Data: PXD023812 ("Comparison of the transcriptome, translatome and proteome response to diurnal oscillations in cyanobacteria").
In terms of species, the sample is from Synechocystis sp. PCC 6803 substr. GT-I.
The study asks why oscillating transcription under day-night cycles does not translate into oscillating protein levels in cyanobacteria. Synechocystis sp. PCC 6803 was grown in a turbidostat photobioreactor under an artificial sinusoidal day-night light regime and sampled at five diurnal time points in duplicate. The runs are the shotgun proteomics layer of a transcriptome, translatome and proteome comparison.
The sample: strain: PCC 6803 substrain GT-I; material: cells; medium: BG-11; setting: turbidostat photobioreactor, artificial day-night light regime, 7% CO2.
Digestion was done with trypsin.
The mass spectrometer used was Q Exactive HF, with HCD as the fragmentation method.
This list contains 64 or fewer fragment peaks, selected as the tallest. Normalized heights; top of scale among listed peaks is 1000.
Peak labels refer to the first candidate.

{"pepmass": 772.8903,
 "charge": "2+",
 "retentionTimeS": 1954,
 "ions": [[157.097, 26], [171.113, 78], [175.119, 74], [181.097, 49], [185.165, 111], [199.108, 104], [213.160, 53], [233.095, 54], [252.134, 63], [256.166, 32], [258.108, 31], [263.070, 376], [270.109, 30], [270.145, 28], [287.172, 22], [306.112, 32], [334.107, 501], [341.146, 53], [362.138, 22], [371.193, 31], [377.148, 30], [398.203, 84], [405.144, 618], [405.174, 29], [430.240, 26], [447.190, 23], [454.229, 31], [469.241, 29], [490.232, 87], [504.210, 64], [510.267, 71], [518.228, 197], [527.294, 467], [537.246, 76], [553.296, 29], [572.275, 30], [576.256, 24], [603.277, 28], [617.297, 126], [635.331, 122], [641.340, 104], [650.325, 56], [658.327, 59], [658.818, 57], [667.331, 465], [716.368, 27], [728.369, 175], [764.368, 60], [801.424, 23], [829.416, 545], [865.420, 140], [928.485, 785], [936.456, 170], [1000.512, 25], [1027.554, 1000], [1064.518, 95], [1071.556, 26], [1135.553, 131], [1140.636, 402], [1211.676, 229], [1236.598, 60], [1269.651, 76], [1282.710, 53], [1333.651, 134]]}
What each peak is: 175.12 (y1 +R) | 430.24 (y4 +PSA) | 527.29 (y5 +P) | 641.34 (y6 +N) | 728.37 (y7 +S) | 829.42 (y8 +T) | 928.49 (y9 +V) | 1027.55 (y10 +V) | 1140.64 (y11 +I) | 1211.68 (y12 +A) | 1282.71 (y13 +A) | 263.07 (b2 +M[+15.9949]D) | 334.11 (b3 +A) | 405.14 (b4 +A) | 518.23 (b5 +I) | 617.30 (b6 +V) | 716.37 (b7 +V) | 510.27 (y5-17) | 270.11 (b3-64) | 341.15 (b4-64) | 454.23 (b5-64) | 553.30 (b6-64) | 306.11 (a3) | 377.15 (a4) | 490.23 (a5) | 256.17 (int(AAI)) | 258.11 (int(DAA)) | 371.19 (int(DAAI))
Best match: M[+15.9949]DAAIVVTSNPPSAR (99%)
Molecular formula: C64H109N19O23S; Precursor mass error: -0.3 ppm; Explained intensity: 70%; Bonds covered: 11 of 14; Organism: Synechocystis sp.; Residues the ladder does not order: M1-D2, P12-A14
Probably mixed in: VIPTAQATNLTM[+15.9949]NR, 2+, precursor 773.41. Ions: 213.16 (b2) | 537.25 (y4) | 650.33 (y5) | 764.37 (y6) | 865.42 (y7) | 936.46 (y8) | 1064.52 (y9) | 1135.55 (y10) | 1236.60 (y11) | 1333.65 (y12)